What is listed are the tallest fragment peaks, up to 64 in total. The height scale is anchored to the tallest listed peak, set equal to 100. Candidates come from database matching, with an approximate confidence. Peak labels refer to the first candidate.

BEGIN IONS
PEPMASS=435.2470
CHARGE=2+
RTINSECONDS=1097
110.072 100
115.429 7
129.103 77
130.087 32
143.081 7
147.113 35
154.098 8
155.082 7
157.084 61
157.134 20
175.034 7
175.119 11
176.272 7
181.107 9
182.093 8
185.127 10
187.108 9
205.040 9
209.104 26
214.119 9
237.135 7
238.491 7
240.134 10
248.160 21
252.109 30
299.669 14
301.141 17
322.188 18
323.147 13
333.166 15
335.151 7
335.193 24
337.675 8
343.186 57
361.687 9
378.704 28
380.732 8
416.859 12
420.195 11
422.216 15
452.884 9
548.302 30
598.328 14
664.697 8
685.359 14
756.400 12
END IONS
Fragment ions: 147.113 y1 +K; 248.160 y2 +T; 335.193 y3 +S; 548.302 y5 +NV; 685.359 y6 +H; 343.186 y6++; 756.400 y7 +A; 378.704 y7++; 185.127 b2 +IA; 322.188 b3 +H; 129.103 y1-H2O; 130.087 y1-NH3; 157.134 a2; 181.107 internal-AH-CO; 187.108 internal-VS; 209.104 internal-AH; 214.119 internal-NV; 252.109 internal-HN; 323.147 internal-AHN; 422.216 internal-AHNV; 110.072 immonium H
Interpretation: IAHNVSTK (0.99)
Chemical formula: C37H64N12O12
Theoretical neutral mass: 868.4767 Da
Backbone bonds with an ion: 6 of 7
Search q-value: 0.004
Precursor neutral mass: 868.479 Da
Cleavage: one end was not made by the enzyme

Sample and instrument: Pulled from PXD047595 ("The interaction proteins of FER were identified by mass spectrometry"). Sampled organism(s): Arabidopsis thaliana. Immunoprecipitation-mass spectrometry was used to identify proteins interacting with the receptor-like kinase FERONIA in Arabidopsis, using FER-GFP transgenic plants. A control pull-down was compared with FER-GFP pull-downs at 0 h and 6 h. Bead-bound IP proteins denatured in GdmCl, filter-aided (10 kDa) trypsin digestion, C18 StageTip desalting; nano-LC C18 90 min gradient on Q Exactive Plus, top-20 DDA HCD. The sample was digested using trypsin. Mass spectrometer: Q Exactive Plus. Fragmentation method: HCD.